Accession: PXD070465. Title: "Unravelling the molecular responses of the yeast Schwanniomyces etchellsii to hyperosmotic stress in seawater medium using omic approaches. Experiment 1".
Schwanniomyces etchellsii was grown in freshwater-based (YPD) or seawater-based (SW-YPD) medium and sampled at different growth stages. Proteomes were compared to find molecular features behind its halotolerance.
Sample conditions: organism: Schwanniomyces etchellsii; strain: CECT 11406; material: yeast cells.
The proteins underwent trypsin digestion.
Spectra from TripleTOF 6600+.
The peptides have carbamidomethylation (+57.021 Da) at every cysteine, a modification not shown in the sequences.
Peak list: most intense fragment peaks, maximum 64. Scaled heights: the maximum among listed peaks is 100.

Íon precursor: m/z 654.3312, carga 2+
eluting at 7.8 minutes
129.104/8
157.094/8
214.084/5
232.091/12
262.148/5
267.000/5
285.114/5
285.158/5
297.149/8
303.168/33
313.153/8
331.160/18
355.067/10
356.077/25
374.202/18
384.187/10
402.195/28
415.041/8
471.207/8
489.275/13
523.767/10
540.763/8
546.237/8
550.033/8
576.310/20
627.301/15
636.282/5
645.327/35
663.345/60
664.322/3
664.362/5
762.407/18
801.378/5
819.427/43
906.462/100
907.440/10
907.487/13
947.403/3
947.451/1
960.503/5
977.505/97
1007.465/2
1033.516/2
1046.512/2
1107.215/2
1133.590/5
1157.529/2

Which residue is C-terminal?
R (arginine).

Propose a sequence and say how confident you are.
SSGVASGVSSGAVSR [secure]

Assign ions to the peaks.
906.462 y10, 977.505 y11, 663.345 y7, 819.427 y9, 645.327 b8, 303.168 a4, 402.195 b5, 576.310 y6, 331.160 b4, 374.202 a5, 762.407 y8, 627.301 b8-H2O, 489.275 y5, 232.091 b3, 384.187 b5-H2O, 313.153 b4-H2O, 214.084 b3-H2O, 262.148 y2, 801.378 b10-H2O, 1133.590 y13, 1046.512 b13, 947.451 b12